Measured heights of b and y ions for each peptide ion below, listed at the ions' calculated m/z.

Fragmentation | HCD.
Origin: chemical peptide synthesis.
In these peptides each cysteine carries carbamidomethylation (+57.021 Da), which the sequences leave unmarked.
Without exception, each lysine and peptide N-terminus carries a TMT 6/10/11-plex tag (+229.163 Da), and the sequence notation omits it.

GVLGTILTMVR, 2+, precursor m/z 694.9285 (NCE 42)
175.1190 999 y_1
274.1874 120 y_2
287.1917 619 b_1
386.2601 609 b_2
405.2278 100 y_3
417.2493 10 y_7++
499.3441 230 b_3
506.2755 80 y_4
556.3656 180 b_4
619.3596 80 y_5
657.4133 649 b_5
732.4437 50 y_6
770.4974 450 b_6
833.4913 40 y_7
883.5814 160 b_7
890.5128 160 y_8
984.6291 110 b_8
1003.5969 150 y_9
1102.6653 50 y_10
1115.6696 30 b_9

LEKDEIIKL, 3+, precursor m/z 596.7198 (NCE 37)
343.2543 160 b_1
415.2810 90 b_3++
472.2969 210 b_2
472.7945 999 b_4++
489.3598 290 y_2
537.3158 629 b_5++
593.8578 470 b_6++
602.4438 290 y_3
650.3998 270 b_7++
658.9313 230 y_7++
715.5280 150 y_4
723.4526 230 y_8++
844.5705 290 y_5
944.5817 40 b_4
959.5975 60 y_6
1073.6243 40 b_5
1186.7084 50 b_6
1299.7925 30 b_7

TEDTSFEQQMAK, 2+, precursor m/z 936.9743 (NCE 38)
331.2179 250 b_1
376.2757 679 y_1
447.3128 490 y_2
460.2605 260 b_2
575.2874 999 b_3
578.3533 380 y_3
676.3351 210 b_4
706.4119 200 y_4
763.3671 290 b_5
834.4705 200 y_5
910.4355 190 b_6
963.5131 130 y_6
1039.4781 280 b_7
1110.5815 70 y_7
1167.5367 170 b_8
1197.6135 80 y_8
1295.5953 160 b_9
1298.6613 110 y_9
1413.6881 40 y_10
1426.6357 80 b_10
1497.6729 30 b_11
1542.7307 20 y_11

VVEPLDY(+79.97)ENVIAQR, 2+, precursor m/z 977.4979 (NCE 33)
175.1190 250 y_1
303.1775 100 y_2
329.2386 749 b_1
374.2146 240 y_3
428.3070 549 b_2
487.2987 140 y_4
557.3496 999 b_3
586.3671 60 y_5
654.4024 30 b_4
699.3267 50 y_11++
700.4100 100 y_6
767.4865 80 b_5
829.4526 20 y_7
882.5134 260 b_6
1072.4823 230 y_8
1125.5431 30 b_7
1187.5093 40 y_9
1254.5857 20 b_8
1368.6285 40 b_9
1397.6461 330 y_11
1467.6970 50 b_10
1526.6887 50 y_12
1580.7810 20 b_11
1625.7571 110 y_13
1651.8181 10 b_12
1779.8767 30 b_13

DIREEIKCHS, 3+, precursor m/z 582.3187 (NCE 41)
243.1088 300 y_2
345.1971 999 b_1
403.1394 150 y_3
436.7374 190 b_5++
458.2812 190 b_2
671.9084 80 b_7++
700.8795 919 y_9++
751.9237 190 b_8++
760.3973 160 y_4
872.4675 150 b_5
873.4814 180 y_5
985.5516 140 b_6
1131.5665 120 y_7

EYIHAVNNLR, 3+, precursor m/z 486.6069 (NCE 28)
175.1190 80 y_1
288.2030 20 y_2
359.2128 60 b_1
386.7132 999 b_4++
402.2459 40 y_3
412.2303 340 y_7++
422.2318 410 b_5++
471.7660 80 b_6++
516.2889 270 y_4
522.2761 280 b_2
528.7874 40 b_7++
585.8089 50 b_8++
615.3573 340 y_5
635.3602 549 b_3
642.3509 20 b_9++
686.3944 460 y_6
772.4191 20 b_4
823.4533 50 y_7